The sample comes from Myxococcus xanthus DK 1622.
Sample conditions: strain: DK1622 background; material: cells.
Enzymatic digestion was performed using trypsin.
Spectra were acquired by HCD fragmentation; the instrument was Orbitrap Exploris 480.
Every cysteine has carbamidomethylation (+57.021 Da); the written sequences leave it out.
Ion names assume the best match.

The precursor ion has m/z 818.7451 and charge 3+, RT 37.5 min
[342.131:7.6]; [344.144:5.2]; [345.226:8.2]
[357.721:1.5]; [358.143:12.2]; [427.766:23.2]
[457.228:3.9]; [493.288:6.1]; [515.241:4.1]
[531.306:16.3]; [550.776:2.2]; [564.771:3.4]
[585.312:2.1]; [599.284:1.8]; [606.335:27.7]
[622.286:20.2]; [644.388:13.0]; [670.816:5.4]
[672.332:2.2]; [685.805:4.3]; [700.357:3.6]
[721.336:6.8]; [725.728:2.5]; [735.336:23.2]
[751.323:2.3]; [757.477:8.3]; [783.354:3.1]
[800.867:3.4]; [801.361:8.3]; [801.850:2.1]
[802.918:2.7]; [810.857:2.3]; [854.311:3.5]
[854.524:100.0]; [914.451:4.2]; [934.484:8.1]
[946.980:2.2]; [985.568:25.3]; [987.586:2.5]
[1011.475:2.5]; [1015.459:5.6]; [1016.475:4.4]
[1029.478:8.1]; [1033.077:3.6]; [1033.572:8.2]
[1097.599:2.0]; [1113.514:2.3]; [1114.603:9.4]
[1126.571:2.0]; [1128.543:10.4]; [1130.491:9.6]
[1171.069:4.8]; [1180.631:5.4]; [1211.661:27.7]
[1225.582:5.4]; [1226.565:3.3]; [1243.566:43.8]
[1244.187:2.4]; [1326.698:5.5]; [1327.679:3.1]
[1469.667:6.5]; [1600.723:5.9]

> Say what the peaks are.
{"int. DPE": 342.13, "y3": 345.23, "int. PEM": 358.14, "y7++": 427.77, "int. ELDV": 457.23, "y8++": 493.29, "b9++": 515.24, "y4": 531.31, "b10++": 564.77, "y10++": 606.34, "b11++": 622.29, "y5": 644.39, "b12++": 670.82, "b6": 672.33, "b13++": 735.34, "y6": 757.48, "b7-H2O": 783.35, "b14++": 800.87, "b7": 801.36, "y7": 854.52, "b8": 914.45, "y8": 985.57, "b9-H2O": 1011.48, "b9": 1029.48, "y9-NH3": 1097.60, "y9": 1114.60, "b10": 1128.54, "y20++": 1171.07, "y10": 1211.66, "b11-NH3": 1226.57, "b11": 1243.57, "y11": 1326.70, "b13": 1469.67, "b14": 1600.72}

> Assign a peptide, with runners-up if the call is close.
IN[Deamidated]GEEKELDVDPEMPLLWAVR, 95%

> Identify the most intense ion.
m/z 854.524: y7, the last 7 residues (PLLWAVR), charge 1+.